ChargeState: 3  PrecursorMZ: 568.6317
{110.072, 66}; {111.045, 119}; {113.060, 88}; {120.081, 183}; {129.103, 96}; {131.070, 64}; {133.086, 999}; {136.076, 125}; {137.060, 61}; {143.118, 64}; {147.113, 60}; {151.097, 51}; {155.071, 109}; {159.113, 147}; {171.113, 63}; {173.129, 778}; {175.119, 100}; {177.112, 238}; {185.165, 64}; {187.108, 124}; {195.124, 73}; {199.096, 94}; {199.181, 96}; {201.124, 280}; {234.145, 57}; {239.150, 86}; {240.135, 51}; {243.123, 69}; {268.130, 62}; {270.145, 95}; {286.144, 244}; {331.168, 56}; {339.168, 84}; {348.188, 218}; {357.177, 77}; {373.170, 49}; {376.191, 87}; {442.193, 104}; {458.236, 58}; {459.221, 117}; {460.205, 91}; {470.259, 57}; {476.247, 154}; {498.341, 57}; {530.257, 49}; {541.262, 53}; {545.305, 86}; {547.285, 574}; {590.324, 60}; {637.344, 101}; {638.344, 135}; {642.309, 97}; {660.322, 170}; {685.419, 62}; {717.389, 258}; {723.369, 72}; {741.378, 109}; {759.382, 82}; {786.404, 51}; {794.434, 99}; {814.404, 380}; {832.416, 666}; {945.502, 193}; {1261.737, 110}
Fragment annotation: [(173.13, "a(2)"), (832.42, "y(8)"), (547.29, "y(5)"), (814.40, "y(8)-H2O"), (201.12, "b(2)"), (717.39, "y(7)"), (348.19, "y(3)"), (945.50, "y(9)"), (660.32, "b(7)"), (476.25, "y(4)"), (459.22, "y(4)-NH3"), (741.38, "b(8)-H2O"), (642.31, "b(7)-H2O"), (129.10, "y(1)-H2O"), (270.15, "b(3)-H2O"), (357.18, "b(4)-H2O"), (143.12, "internal LG-CO"), (171.11, "internal LG"), (147.11, "y(1)"), (458.24, "y(4)-H2O"), (470.26, "b(5)-H2O"), (234.15, "y(2)"), (530.26, "y(5)-NH3"), (373.17, "internal SLGD")]
Call: SLSSLGDVIS(fo)GLAQNSK
Confidence: 90%
Formula: C71H122N20O28
Mass error: -0.3 ppm
Matched intensity: 50%
Protein match: Kinesin-like protein (Tb10.61.1750, Q388B7)
Stretches of unproven order: S1-L2, S3-D7, G11-L12

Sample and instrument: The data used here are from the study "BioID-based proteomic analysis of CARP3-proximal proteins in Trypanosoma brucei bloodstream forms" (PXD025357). Derived from Trypanosoma brucei. Recorded for this sample: material: cells; time: bloodstream form. Proteins were subjected to digestion with trypsin. Acquisition was done on Q Exactive. Processing: isotope clusters collapsed and converted to charge 1; other peaks left as measured.